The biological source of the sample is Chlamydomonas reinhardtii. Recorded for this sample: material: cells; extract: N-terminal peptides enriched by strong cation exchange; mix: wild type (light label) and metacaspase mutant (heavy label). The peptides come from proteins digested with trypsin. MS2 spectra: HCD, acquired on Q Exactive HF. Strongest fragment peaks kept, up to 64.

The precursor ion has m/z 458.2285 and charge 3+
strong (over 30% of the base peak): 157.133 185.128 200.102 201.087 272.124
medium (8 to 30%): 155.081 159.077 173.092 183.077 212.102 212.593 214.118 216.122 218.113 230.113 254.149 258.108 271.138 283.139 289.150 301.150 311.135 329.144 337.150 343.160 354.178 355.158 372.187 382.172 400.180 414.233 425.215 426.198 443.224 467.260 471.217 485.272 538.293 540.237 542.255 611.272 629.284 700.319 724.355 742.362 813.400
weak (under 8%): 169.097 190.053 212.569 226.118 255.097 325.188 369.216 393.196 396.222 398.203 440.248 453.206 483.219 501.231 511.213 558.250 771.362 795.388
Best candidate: ALSAAAAEGAAAEAQA (prob. 0.90)
Mods: none | Molecular formula: C56H93N17O23 | Calculated mass: 1371.6630 Da | Mass error: +0.5 ppm | Explained intensity: 64% | Protein match: Thiamine thiazole synthase, chloroplastic (THI1, A8J9T5) | Position in protein: 342-357 | Species: Chlamydomonas reinhardtii | Precursor neutral mass: 1371.664 Da | Residues whose order the peaks leave open: A1-L2, S3-A5, A7-G9, A11-E13, Q15-A16
Annotation:
157.13 → a2
159.08 → int. SA
185.13 → b2
200.10 → y2-H2O
201.09 → y2-NH3
212.10 → int. SAA-H2O
214.12 → int. AAA
218.11 → y2
230.11 → int. SAA
254.15 → b3-H2O
258.11 → int. AEG
271.14 → y3-H2O
272.12 → y3-NH3
289.15 → y3
301.15 → int. SAAA
311.14 → int. EAQ-H2O
325.19 → b4-H2O
329.14 → int. EAQ
343.16 → int. AAAE
396.22 → b5-H2O
400.18 → y4-H2O
414.23 → b5
467.26 → b6-H2O
471.22 → y5-H2O
485.27 → b6
538.29 → b7-H2O
542.26 → y6-H2O
724.36 → b9-H2O
742.36 → b9
795.39 → b10-H2O
813.40 → b10